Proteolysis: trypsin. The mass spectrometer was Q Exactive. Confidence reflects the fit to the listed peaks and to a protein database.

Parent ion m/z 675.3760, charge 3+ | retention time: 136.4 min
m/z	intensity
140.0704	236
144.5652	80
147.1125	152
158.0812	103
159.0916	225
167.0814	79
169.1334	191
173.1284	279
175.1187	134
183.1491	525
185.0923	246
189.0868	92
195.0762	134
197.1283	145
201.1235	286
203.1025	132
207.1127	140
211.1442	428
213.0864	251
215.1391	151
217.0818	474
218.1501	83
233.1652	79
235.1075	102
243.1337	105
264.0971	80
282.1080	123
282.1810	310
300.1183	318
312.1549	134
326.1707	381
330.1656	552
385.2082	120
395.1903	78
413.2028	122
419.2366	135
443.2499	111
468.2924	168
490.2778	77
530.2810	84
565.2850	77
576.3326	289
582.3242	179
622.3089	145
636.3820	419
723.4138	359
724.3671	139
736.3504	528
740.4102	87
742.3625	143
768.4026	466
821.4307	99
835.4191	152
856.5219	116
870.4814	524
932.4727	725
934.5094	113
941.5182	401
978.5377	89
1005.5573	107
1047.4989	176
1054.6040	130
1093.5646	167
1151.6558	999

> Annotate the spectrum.
147.1125 y1, 201.1235 y2-NH3, 203.1025 a2, 213.0864 b2-H2O, 218.1501 y2, 282.1810 PLA internal, 300.1183 b3-H2O, 312.1549 LSE-H2O internal, 330.1656 LSE internal, 413.2028 b4-H2O, 419.2366 PAHL internal, 443.2499 LSEL internal, 468.2924 y4, 490.2778 PAHLA internal, 576.3326 y11^2, 636.3820 y6, 723.4138 y7, 742.3625 b7-H2O, 870.4814 y8, 941.5182 y9, 1054.6040 y10, 1151.6558 y11

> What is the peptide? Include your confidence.
ETSLSELLPLAFSPAHLAK
Match confidence: secure, 99%
Probable co-eluting peptide: KGPADIWPLDPVNGGWFR (3+, m/z 675.68): 175.1187 y1, 565.2850 y4, 582.3242 b6, 622.3089 y5, 736.3504 y6, 768.4026 b7, 835.4191 y7, 932.4727 y8, 978.5377 b9, 1047.4989 y9, 1093.5646 b10